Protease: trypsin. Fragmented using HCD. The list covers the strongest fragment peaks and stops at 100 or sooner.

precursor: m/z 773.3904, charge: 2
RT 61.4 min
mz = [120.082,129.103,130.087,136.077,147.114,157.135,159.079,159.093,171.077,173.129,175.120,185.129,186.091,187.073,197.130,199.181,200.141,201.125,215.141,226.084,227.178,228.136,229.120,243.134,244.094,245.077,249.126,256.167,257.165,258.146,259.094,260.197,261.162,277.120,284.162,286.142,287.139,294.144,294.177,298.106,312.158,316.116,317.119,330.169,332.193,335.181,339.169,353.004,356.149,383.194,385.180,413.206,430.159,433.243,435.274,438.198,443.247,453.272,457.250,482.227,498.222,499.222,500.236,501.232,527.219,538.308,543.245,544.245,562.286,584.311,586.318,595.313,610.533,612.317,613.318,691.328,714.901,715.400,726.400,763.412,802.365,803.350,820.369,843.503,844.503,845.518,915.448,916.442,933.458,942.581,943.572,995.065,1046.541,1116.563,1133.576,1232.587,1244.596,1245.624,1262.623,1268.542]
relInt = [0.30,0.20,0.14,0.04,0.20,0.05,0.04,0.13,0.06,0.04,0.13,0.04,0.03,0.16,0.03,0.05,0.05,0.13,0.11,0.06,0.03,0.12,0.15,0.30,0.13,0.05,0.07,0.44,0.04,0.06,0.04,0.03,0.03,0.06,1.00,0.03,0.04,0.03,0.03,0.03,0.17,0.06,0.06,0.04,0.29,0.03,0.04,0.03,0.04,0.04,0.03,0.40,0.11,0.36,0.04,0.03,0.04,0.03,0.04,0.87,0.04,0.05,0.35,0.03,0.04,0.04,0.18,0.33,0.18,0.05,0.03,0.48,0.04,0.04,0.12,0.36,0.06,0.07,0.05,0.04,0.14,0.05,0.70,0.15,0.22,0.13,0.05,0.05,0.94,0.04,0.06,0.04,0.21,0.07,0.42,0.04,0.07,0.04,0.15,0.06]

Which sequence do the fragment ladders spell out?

The precursor appears at m/z 773.3904 with charge 2+; its neutral mass is 1544.766 Da.

Here is the y series, read from the C-terminus and starting from water plus a proton (19.018):
y1 147.114: +128.096 = K
y3 332.193: +185.079 = a gap consistent with A + N, or G + Q
y4 433.243: +101.050 = T
y5 562.286: +129.043 = E
y6 691.328: +129.042 = E
y7 820.369: +129.041 = E
y8 933.458: +113.089 = L/I
y9 1046.541: +113.083 = L/I
y10 1133.576: +87.035 = S
y11 1262.623: +129.047 = E
Beyond the last y ion, up to the whole peptide (MH+): 283.15 = a gap consistent with P + W

Start at 1.007 (a proton) and follow the b series from the N-terminus:
b ion 171.077: +170.070 = residues left unassigned
b ion 284.162: +113.085 = L/I
b ion 413.206: +129.044 = E
b ion 500.236: +87.030 = S
b ion 613.318: +113.082 = L/I
b ion 726.400: +113.082 = L/I

Combined: <gap 170.070>LESLLEEET<gap 185.079>K. These steps give only the mass of each gap. L stands for leucine or isoleucine, which have the same mass.

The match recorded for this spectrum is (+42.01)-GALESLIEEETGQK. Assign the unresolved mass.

The gap of 170.070 is (+42.01)-GA, calculated 170.069.
The gap of 185.079 is GQ, calculated 185.080.
Calculated mass 1544.757 Da; observed 1544.766 Da.

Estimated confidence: 99%
Peak annotations: y1 147.11; y3 332.19; y4 433.24; y5 562.29; y6 691.33; y7 820.37; y8 933.46; y9 1046.54; y10 1133.58; y11 1262.62; b2 171.08; b3 284.16; b4 413.21; b5 500.24; b6 613.32; b7 726.40; y1-H2O 129.10; y1-NH3 130.09; y2-NH3 258.15; y7-H2O 802.37; y7-NH3 803.35; y8-H2O 915.45; y8-NH3 916.44; y10-NH3 1116.56; y11-H2O 1244.60; b5-H2O 482.23; b6-H2O 595.31; a3 256.17; AL-CO internal 157.14; TG internal 159.08; SL-CO internal 173.13; AL internal 185.13; LI-CO internal 199.18; SL internal 201.13; LE-CO internal 215.14; LI internal 227.18; LE internal 243.13; EE internal 259.09; TGQ internal 287.14; LES-H2O internal 312.16; LES internal 330.17